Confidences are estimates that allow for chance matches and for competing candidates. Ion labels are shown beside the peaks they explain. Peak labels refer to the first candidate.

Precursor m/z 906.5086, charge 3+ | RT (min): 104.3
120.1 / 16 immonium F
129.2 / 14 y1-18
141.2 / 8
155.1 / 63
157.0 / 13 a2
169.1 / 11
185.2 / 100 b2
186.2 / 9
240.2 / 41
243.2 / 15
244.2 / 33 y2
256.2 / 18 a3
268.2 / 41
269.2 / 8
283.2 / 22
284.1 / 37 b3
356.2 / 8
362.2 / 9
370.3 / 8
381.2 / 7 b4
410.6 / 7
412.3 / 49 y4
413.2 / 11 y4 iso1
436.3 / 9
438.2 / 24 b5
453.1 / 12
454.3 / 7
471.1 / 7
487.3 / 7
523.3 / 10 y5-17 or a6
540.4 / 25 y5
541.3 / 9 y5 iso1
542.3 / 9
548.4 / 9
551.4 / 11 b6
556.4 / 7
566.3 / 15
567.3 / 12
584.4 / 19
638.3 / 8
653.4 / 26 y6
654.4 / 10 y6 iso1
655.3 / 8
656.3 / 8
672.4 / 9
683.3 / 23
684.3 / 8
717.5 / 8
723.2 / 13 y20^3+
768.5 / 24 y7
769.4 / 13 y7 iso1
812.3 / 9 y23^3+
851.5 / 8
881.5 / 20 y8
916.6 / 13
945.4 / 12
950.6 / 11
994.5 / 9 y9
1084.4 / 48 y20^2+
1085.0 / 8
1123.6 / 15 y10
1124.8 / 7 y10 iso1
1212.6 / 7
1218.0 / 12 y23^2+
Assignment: (+26)-TGVPGIPANSTLVFDVELLDIKPAPK, probability 85%
PTMs: an acetaldehyde adduct on the N-terminus | Explained intensity: 54%

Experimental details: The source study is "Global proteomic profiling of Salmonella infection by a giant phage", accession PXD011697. Taxonomy: Salmonella phage SPN3US. Proteins were cut into peptides with trypsin. The measurements were made on Orbitrap Fusion Lumos. Fragment tolerance: 0.5 m/z.